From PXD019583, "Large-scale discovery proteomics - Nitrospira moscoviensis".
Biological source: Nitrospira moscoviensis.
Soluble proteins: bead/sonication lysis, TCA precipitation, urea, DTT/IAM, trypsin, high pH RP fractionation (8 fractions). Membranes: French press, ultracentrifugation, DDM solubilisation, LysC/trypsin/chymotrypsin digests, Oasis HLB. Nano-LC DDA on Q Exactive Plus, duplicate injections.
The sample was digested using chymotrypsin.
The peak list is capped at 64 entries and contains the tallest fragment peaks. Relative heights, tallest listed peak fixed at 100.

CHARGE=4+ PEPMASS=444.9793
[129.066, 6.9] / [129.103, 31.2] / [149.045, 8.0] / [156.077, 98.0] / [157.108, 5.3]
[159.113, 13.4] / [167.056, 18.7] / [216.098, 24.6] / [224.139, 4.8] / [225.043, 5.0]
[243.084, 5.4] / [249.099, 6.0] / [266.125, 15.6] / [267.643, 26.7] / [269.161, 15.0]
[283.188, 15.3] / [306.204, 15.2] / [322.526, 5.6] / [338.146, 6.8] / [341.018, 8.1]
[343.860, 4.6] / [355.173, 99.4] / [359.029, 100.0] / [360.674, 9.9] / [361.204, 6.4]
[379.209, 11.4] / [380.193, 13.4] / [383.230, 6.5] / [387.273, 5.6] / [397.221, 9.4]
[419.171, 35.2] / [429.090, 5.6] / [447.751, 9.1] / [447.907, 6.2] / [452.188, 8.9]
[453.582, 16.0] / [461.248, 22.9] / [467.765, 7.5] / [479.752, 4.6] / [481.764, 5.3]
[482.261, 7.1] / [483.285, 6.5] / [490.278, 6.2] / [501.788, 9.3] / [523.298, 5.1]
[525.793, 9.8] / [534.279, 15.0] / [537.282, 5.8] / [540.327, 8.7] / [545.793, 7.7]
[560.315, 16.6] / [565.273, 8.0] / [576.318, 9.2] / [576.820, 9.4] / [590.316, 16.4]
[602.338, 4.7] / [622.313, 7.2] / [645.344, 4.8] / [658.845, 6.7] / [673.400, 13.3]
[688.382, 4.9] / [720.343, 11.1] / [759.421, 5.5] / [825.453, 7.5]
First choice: RM[Oxidation]DKRTPGVGEHQLH
Reliability: high, 99%
Other possibilities: none found
Elemental formula: C73H121N27O23S
Theoretical neutral mass: 1775.8849 Da
Error: +1.8 ppm
Share of listed intensity explained: 41%
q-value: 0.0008
Neutral mass: 1775.888 Da
Stretches of unproven order: R1-D3, K4-G8, G10-E11
Fragment assignments:
ion	m/z
y1	156.08
y2	269.16
y3	397.22
y4	534.28
y4++	267.64
y6	720.34
y6++	360.67
y12+++	453.58
b3	419.17
b8++	479.75
b11++	622.31
y3-H2O	379.21
y3-NH3	380.19
b3-CH4SO	355.17
internal GEHQ	452.19